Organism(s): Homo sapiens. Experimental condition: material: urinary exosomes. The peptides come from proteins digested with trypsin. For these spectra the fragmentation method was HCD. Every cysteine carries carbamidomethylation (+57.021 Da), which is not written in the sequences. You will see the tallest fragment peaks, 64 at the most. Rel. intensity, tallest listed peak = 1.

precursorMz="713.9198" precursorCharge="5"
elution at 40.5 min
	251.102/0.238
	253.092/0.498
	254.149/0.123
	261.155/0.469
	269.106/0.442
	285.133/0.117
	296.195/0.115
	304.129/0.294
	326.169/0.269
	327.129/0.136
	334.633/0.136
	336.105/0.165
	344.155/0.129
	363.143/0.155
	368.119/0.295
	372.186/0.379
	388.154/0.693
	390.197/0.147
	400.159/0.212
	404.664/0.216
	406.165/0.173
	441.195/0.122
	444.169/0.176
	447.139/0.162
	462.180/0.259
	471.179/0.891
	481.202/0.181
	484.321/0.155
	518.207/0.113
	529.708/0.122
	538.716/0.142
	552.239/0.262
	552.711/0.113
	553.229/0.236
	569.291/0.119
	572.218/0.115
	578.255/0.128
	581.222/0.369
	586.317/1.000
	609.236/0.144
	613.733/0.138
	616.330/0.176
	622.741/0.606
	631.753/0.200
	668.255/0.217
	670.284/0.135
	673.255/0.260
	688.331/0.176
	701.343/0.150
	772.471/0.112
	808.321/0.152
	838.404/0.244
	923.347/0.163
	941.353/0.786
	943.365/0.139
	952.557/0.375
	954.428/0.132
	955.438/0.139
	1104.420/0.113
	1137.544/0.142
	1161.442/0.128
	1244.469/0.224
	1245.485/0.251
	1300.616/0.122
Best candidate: HMHFDGTDYGTLLSQQMGM[+15.9949]VYALDHDPVENK
Match probability: 50%
Alternatives: HMHFDGTDYGTLLSQQM[+15.9949]GMVYALDHDPVENK (confidence 50%)
Source protein: Pro-epidermal growth factor (EGF, P01133); Protein positions: 495-525; Organism: Homo sapiens
Marked peaks under the best match:
	251.102/0.238 ?
	253.092/0.498 internal-DH
	254.149/0.123 ?
	261.155/0.469 y2
	269.106/0.442 b2
	285.133/0.117 internal-HF
	296.195/0.115 ?
	304.129/0.294 internal-GM[+15.9949]V
	326.169/0.269 internal-PVE
	327.129/0.136 ?
	334.633/0.136 b5^2
	336.105/0.165 internal-MGM[+15.9949]
	344.155/0.129 internal-SQQ
	363.143/0.155 b6^2
	368.119/0.295 internal-DHD
	372.186/0.379 y3-18
	388.154/0.693 b3-18
	390.197/0.147 y3
	400.159/0.212 internal-HFD
	404.664/0.216 b7-18^2
	406.165/0.173 b3
	441.195/0.122 internal-DPVE
	444.169/0.176 ?
	447.139/0.162 ?
	462.180/0.259 b8-18^2
	471.179/0.891 b8^2
	481.202/0.181 internal-LDHD
	484.321/0.155 ?
	518.207/0.113 ?
	529.708/0.122 ?
	538.716/0.142 ?
	552.239/0.262 ?
	552.711/0.113 b9^2
	553.229/0.236 b4
	569.291/0.119 ?
	572.218/0.115 b10-18^2
	578.255/0.128 ?
	581.222/0.369 b10^2
	586.317/1.000 y5
	609.236/0.144 ?
	613.733/0.138 ?
	616.330/0.176 ?
	622.741/0.606 b11-18^2
	631.753/0.200 b11^2
	668.255/0.217 b5
	670.284/0.135 ?
	673.255/0.260 ?
	688.331/0.176 ?
	701.343/0.150 y6
	772.471/0.112 ?
	808.321/0.152 b7-18
	838.404/0.244 y7
	923.347/0.163 b8-18
	941.353/0.786 b8
	943.365/0.139 ?
	952.557/0.375 ?
	954.428/0.132 ?
	955.438/0.139 ?
	1104.420/0.113 b9
	1137.544/0.142 y10
	1161.442/0.128 b10
	1244.469/0.224 b11-18
	1245.485/0.251 ?
	1300.616/0.122 y11